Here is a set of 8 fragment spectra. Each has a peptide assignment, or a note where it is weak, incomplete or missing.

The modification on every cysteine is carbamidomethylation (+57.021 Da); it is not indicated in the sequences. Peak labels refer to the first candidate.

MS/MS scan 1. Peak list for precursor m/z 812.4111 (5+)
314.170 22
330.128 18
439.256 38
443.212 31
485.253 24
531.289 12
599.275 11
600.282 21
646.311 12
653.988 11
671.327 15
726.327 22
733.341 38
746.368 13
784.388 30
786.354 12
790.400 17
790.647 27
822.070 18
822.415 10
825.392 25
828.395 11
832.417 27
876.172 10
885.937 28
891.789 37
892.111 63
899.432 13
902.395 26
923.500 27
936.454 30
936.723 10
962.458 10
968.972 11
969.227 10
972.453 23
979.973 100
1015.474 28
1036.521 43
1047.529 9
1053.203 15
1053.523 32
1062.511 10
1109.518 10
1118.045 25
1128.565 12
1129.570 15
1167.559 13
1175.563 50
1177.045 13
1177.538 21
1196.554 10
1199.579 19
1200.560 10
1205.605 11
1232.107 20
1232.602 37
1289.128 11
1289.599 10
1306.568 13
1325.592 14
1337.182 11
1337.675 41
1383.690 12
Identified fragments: b3 (314.170) | internal-AEE (330.128) | internal-PLLD (439.256) | b4 (443.212) | internal-PKCV (485.253) | b6 (671.327) | y5 (726.327) | y6 (825.392) | y14++ (885.937) | y22+++ (891.789) | b8 (899.432) | y15++ (936.454) | y7 (972.453) | y16++ (979.973) | y17++ (1036.521) | y26+++ (1053.203) | y8 (1109.518) | y18++ (1118.045) | y29+++ (1167.559) | y19++ (1175.563) | y9 (1196.554) | y20++ (1232.107) | y20++ isotope (1232.602) | y10 (1325.592) | y22++ (1337.182) | y22++ isotope (1337.675) | b12 (1383.690)
Sequence: LAEEIDIDPKCVPLLDYLSTFGLKESHFVQMYER as its M+2 isotope
Est. probability: 99%
Other candidates: none close
Mods: only the fixed ones | Intensity explained: 53% | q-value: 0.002

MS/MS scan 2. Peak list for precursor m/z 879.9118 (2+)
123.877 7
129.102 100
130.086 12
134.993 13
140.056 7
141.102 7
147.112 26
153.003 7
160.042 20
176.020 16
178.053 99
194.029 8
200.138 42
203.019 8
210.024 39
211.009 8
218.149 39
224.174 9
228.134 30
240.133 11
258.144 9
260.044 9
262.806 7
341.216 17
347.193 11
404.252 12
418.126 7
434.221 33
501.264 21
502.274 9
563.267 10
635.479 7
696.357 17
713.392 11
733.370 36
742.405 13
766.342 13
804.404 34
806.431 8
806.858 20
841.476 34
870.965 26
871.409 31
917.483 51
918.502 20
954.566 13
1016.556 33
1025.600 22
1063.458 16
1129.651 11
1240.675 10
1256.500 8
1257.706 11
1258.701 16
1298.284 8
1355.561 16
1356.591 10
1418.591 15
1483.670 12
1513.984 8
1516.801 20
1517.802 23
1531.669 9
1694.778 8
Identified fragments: y1-H2O (129.102) | y1-NH3 (130.086) | y1 (147.112) | a2 (200.138) | b2 (228.134) | y2-H2O (258.144) | b3 (341.216) | y3 (404.252) | y5 (696.357) | y12++ (766.342) | b13++ (806.858) | precursor-NH3++ (871.409) | b9 (1063.458) | b11 (1355.561) | y11 (1418.591) | b12 (1483.670) | y12 (1531.669)
Sequence: NLIEQAEQDYEKEK with a sodium ion in place of a proton (+21.982 Da) (unlocalised)
Est. probability: 40%
Other candidates: none close

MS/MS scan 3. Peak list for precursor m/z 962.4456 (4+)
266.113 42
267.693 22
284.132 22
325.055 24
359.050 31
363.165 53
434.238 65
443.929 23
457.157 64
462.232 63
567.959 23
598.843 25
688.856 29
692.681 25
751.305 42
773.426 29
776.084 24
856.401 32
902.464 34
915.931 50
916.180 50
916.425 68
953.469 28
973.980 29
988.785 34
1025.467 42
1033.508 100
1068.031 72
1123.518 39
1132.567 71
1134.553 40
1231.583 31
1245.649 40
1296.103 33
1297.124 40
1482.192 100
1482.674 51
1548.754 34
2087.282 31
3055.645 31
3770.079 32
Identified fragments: b3-H2O (266.113) | b4-H2O (363.165) | b5-H2O (462.232) | y11++ (688.856) | y6 (773.426) | y14++ (856.401) | y7 (902.464) | y30++++ (915.931) | y30++++ isotope (916.180) | y30++++ 2nd isotope (916.425) | y8 (1033.508) | y9 (1132.567) | y10 (1245.649) | y24++ (1482.192) | y13 (1548.754)
Sequence: EGPPVFEQPEMTYEKLMEYGN[+0.9840]MLVMEQENVKR
Est. probability: 85%
Other candidates: none close
Mods: deamidation on N21 | Intensity explained: 46% | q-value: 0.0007

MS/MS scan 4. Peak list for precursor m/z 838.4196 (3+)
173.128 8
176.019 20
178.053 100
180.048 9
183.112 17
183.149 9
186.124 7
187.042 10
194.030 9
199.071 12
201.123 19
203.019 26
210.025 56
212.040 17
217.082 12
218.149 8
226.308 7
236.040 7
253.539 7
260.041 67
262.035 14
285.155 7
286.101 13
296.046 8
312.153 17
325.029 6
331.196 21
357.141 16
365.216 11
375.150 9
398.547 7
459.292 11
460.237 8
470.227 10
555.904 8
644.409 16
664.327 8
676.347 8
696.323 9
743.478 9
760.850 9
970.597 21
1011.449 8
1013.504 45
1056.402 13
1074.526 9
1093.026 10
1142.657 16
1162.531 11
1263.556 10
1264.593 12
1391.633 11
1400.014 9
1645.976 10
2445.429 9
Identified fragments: a2 (173.128) | b2-H2O (183.112) | b2 (201.123) | b3-H2O (312.153) | y3 (331.196) | internal-SESA (375.150) | y4 (459.292) | b5-H2O (470.227) | y6 (644.409) | y7 (743.478) | y10 (970.597) | y20++ (1013.504) | y12 (1142.657)
Sequence: LSESAPLEEEGNDGN[+0.9840]GAVVGKKPSK
Est. probability: 90%
Other candidates: none close
Mods: deamidation on N15 | Intensity explained: 26%

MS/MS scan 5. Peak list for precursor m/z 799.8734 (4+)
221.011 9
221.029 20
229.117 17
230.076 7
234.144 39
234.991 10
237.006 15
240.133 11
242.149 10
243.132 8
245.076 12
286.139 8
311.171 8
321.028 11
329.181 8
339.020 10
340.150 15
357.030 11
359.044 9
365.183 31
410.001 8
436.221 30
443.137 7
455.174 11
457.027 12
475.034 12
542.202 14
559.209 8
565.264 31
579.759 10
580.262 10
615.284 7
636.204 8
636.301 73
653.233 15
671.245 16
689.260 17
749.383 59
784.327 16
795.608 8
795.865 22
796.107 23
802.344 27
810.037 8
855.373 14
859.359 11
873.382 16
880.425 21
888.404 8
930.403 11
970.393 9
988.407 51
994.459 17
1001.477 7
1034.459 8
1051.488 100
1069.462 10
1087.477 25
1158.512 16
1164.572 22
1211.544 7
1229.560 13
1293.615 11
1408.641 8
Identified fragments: b2 (229.117) | internal-ND (230.076) | y2 (234.144) | internal-VAA (242.149) | internal-EL (243.132) | internal-ED (245.076) | internal-ADV (286.139) | internal-AAVS (329.181) | b3-H2O (340.150) | y3 (365.183) | y4 (436.221) | b4-H2O (455.174) | b5-H2O (542.202) | y5 (565.264) | y6 (636.301) | b6-H2O (671.245) | b6 (689.260) | y7 (749.383) | b7-H2O (784.327) | b7 (802.344) | y16++ (855.373) | b8 (873.382) | b9-H2O (970.393) | b9 (988.407) | b10-H2O (1069.462) | b10 (1087.477) | b11 (1158.512) | b12-H2O (1211.544) | b12 (1229.560)
Sequence: EVEDSELADVAAVSAGNNDEIGNM[+15.9949]IAEAMSK as its M+1 isotope
Est. probability: 80%
Other candidates: none close

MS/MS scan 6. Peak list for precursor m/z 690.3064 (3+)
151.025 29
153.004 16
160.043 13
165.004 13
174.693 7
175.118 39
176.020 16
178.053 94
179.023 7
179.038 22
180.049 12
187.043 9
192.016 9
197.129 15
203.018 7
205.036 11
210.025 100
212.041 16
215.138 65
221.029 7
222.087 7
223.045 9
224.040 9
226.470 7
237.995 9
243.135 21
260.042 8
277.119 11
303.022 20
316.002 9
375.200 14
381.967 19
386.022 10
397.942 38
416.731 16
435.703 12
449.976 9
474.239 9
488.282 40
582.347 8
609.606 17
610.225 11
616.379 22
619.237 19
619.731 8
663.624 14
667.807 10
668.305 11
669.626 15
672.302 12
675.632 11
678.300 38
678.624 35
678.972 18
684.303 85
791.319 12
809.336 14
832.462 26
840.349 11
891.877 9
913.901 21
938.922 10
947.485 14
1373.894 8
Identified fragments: y1 (175.118) | a2 (215.138) | b2 (243.135) | y3 (375.200) | y7++ (416.731) | y8++ (474.239) | y4 (488.282) | y5 (616.379) | precursor-H2O+++ (684.303) | b13++ (791.319) | y7 (832.462) | y14++ (840.349) | y15++ (913.901) | y8 (947.485)
Sequence: ELFETDSVYDSEKLAER, carrying a calcium ion in place of two protons (+37.947 Da) at an undetermined site
Est. probability: 90%
Other candidates: none close

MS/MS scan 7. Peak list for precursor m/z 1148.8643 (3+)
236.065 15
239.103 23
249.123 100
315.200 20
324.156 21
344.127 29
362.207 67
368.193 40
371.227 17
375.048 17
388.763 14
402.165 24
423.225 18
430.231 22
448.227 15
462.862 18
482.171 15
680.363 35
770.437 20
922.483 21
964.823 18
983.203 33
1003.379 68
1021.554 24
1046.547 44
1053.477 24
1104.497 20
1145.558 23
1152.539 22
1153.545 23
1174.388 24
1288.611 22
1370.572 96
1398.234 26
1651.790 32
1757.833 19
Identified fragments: y2 (239.103) | b2 (249.123) | internal-PEP (324.156) | internal-PMD (344.127) | b3 (362.207) | internal-PVGN (368.193) | internal-EIK (371.227) | y3 (402.165) | internal-PEPV (423.225) | y9 (1003.379) | b9 (1053.477) | b10 (1152.539) | b10 isotope (1153.545) | y13 (1370.572) | b14 (1651.790)
Sequence: TFLMSDCVVVEIKEPEPVPVGNPMDNSGYGY as its M+1 isotope
Est. probability: 85%
Other candidates: TFLMSDCVVVEIKEPEPVPVGN[+0.9840]PMDNSGYGY (prob. 5%)
Mods: only the fixed ones | Intensity explained: 56% | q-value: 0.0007 | Protein: Chaperonin 60 subunit beta 1, chloroplastic (CPN60B1, P21240) | Location: 570-600

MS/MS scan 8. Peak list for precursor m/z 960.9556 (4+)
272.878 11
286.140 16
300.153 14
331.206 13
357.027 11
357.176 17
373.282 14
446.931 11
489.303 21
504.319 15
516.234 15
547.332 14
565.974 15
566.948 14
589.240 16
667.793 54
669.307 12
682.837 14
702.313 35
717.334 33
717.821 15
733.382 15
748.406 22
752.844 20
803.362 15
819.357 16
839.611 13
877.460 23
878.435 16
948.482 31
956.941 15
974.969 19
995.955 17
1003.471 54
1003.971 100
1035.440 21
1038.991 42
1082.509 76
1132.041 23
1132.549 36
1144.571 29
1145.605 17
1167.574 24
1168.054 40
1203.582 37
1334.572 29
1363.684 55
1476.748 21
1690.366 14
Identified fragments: internal-ADV (286.140) | internal-LAD (300.153) | y3 (331.206) | internal-ADVA (357.176) | b12++ (667.793) | y19+++ (669.307) | b13++ (717.334) | y7 (748.406) | b14++ (752.844) | b7 (819.357) | y8 (877.460) | y9 (948.482) | y18++ (974.969) | y19++ (1003.471) | y19++ isotope (1003.971) | b9 (1035.440) | y20++ (1038.991) | y21++ (1082.509) | y22++ (1132.041) | y22++ isotope (1132.549) | y23++ (1167.574) | b12 (1334.572) | y13 (1363.684) | y14 (1476.748)
Sequence: MSKEVEDSELADVAAVSAGNNDEIGNMIAEAMSKVGR as its M+3 isotope
Est. probability: 90%
Other candidates: none close
Mods: none | Intensity explained: 63% | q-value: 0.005 | Protein: Chaperonin 60 subunit beta 1, chloroplastic (CPN60B1, P21240) | Location: 189-225

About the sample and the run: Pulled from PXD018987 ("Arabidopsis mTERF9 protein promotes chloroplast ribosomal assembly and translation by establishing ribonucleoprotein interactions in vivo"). The sample was sourced from Arabidopsis thaliana. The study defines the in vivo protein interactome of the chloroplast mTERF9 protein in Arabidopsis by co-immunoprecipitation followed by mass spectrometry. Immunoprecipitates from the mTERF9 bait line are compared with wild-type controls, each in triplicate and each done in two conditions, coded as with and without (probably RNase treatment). The digest was prepared with trypsin. Data were collected on Q Exactive.